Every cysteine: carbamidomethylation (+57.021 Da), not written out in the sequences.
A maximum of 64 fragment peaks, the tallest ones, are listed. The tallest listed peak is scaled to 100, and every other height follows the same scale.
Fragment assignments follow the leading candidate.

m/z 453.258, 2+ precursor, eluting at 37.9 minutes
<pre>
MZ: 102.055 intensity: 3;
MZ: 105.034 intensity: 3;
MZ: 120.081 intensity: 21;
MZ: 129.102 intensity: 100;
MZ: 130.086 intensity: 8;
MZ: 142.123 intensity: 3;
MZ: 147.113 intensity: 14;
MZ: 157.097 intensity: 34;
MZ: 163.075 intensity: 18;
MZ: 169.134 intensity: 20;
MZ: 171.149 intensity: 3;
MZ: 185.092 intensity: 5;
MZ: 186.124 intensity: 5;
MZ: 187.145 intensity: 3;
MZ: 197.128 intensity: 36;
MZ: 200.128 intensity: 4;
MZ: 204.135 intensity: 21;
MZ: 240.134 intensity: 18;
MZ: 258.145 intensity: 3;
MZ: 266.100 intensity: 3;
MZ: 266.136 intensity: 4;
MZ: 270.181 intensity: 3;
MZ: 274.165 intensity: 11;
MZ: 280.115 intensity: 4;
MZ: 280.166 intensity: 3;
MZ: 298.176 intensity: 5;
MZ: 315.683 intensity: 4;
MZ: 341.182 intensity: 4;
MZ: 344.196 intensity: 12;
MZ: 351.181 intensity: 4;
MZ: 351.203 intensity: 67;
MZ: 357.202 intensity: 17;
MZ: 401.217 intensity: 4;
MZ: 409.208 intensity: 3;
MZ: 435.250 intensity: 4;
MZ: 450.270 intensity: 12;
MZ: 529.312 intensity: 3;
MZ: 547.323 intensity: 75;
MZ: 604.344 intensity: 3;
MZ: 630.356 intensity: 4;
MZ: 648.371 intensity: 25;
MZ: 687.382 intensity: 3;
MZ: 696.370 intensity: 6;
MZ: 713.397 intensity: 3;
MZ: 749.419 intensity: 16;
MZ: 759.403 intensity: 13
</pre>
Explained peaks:
mz,ion
120.081,immonium F
129.102,a1
130.086,y1-NH3
147.113,y1
157.097,b1
169.134,internal PV-CO
186.124,y2-H2O
197.128,internal PV
204.135,y2
240.134,b2-H2O
258.145,b2
274.165,y5^2
280.166,internal TPV-H2O
298.176,internal TPV
315.683,y6-H2O^2
341.182,b3-H2O
344.196,internal PVF
351.203,y3
401.217,internal PVFG
450.270,y4
547.323,y5
630.356,y6-H2O
648.371,y6
749.419,y7
759.403,b7
Interpretation: [+43.0058]-LTTPVFGK (fairly confident, 90%)
Theoretical neutral mass: 904.5018 Da
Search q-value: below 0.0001
Source protein: Lanosterol 14-alpha demethylase (Cyp51a1, Q8K0C4)
Precursor neutral mass: 904.501 Da
Order not fixed by the main ion series: none

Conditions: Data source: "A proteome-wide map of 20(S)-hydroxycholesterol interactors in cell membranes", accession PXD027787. Material from Mus musculus was analysed. Protease used: trypsin. Fragmentation was carried out by HCD.